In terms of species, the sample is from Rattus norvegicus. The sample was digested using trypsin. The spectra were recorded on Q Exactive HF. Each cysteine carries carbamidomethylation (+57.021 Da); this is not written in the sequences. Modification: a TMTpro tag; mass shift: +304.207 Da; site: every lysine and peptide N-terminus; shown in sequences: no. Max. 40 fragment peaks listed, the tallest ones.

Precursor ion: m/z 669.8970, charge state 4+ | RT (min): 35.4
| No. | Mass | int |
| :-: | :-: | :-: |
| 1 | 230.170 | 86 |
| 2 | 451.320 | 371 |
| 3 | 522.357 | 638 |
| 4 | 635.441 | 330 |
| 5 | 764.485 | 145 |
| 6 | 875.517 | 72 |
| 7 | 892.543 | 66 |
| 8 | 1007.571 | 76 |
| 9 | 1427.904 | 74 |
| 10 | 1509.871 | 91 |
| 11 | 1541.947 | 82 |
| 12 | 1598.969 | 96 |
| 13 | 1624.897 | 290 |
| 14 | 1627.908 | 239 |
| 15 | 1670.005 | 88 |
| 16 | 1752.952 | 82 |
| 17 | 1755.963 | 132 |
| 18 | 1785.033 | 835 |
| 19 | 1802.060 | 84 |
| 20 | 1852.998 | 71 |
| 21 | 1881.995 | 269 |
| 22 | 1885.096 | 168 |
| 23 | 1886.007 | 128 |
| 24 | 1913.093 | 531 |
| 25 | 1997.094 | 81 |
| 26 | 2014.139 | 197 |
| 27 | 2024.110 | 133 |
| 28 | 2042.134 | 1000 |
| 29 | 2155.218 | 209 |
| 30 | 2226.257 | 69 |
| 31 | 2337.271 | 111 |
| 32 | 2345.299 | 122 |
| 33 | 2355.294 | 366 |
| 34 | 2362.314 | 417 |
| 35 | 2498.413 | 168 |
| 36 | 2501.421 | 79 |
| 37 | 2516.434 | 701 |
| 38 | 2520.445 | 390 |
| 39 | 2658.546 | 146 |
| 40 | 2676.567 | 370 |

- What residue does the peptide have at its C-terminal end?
  Lysine [K].

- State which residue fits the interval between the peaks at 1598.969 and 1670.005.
  The spacing comes out at 71.036. That corresponds to alanine (A), residue mass 71.037.

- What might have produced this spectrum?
  KKEENGADQELAK
Match probability: 0.99

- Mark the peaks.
  m/z 451.32: y1
m/z 522.36: y2
m/z 635.44: y3
m/z 764.49: y4
m/z 875.52: y5-NH3
m/z 892.54: y5
m/z 1007.57: y6
m/z 1427.90: b4
m/z 1541.95: b5
m/z 1598.97: b6
m/z 1670.01: b7
m/z 1785.03: b8
m/z 1885.10: a9
m/z 1913.09: b9
m/z 2014.14: a10
m/z 2024.11: b10-H2O
m/z 2042.13: b10
m/z 2155.22: b11
m/z 2226.26: b12
m/z 2676.57: p

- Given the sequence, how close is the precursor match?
  The calculated m/z comes out at 669.8973, for an error of -0.4 ppm.